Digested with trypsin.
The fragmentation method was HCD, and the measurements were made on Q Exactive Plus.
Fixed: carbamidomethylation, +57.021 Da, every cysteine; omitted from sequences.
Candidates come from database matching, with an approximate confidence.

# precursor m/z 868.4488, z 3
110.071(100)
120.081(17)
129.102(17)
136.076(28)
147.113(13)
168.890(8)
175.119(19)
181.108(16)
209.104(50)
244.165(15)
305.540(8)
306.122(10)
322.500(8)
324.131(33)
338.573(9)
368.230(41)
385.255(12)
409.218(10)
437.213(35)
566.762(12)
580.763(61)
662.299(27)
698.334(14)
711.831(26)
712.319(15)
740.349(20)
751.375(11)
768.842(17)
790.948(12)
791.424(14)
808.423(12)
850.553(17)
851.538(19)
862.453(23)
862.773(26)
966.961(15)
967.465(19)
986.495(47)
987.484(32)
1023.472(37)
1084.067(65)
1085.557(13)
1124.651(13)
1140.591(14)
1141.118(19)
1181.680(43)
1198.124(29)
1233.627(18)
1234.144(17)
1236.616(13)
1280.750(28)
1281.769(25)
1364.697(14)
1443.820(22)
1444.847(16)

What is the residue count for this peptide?
It has 24 residues.

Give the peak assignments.
147.11 = y1 +K | 1124.65 = y11 | 1181.68 = y12 +G | 1280.75 = y13 +V | 1443.82 = y14 +Y | 790.95 = y15++ +H | 1084.07 = y20++ | 1140.59 = y21++ +I | 1198.12 = y22++ +D | 1233.63 = y23++ +A | 209.10 = b2 +HA | 324.13 = b3 +D | 437.21 = b4 +I | 1023.47 = b9 | 580.76 = b10++ +H | 662.30 = b11++ +Y | 711.83 = b12++ +V | 740.35 = b13++ +G | 768.84 = b14++ +G | 966.96 = b18++ | 129.10 = y1-H2O | 306.12 = b3-H2O | 181.11 = a2 | 409.22 = a4 | 862.45 = precursor-H2O+++ | 862.77 = precursor-NH3+++ | 110.07 = immonium H | 136.08 = immonium Y | 967.47 = b18++ M+1

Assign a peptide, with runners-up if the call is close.
* HADIPETCVHYVGGPLDALIQGLK, probability 0.99

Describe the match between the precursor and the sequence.
Theoretical m/z 868.4477; mass error +1.2 ppm.